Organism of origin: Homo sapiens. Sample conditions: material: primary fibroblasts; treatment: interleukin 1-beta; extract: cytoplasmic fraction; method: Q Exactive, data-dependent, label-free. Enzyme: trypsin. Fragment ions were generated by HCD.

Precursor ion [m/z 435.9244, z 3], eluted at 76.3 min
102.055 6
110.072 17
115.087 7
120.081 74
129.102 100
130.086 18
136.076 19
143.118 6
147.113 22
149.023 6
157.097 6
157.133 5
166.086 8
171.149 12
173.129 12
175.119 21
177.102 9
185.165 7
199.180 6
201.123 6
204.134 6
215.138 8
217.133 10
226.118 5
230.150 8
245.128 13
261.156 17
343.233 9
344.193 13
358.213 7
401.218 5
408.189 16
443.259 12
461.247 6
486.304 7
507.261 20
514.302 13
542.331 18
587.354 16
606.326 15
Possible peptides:
1) TKLPFIVVM(ox)NK [0.99]
PTMs: oxidation on M9
Chemical formula: C61H104N14O15S
Calculated mass: 1304.7526 Da
Intensity explained: 65%
Cleavages seen: 8 of 10
From protein: GPN-loop GTPase 1 (GPN1, Q9HCN4)
Organism: Homo sapiens
Precursor neutral mass: 1304.751 Da
Order taken from the database: T1-K2, P4-F5
Assignments:
ion	m/z
y1-H2O	129.102
immonium F	120.081
y1	147.113
y4	507.261
y1-NH3	130.086
y5-CH4SO	542.331
y2	261.156
b5	587.354
y3	408.189
y5	606.326
b9-H2O²⁺	514.302
y3-CH4SO	344.193
y4-CH4SO	443.259
b3	343.233
b2	230.150
internal-KLPF	486.304
internal-LPF	358.213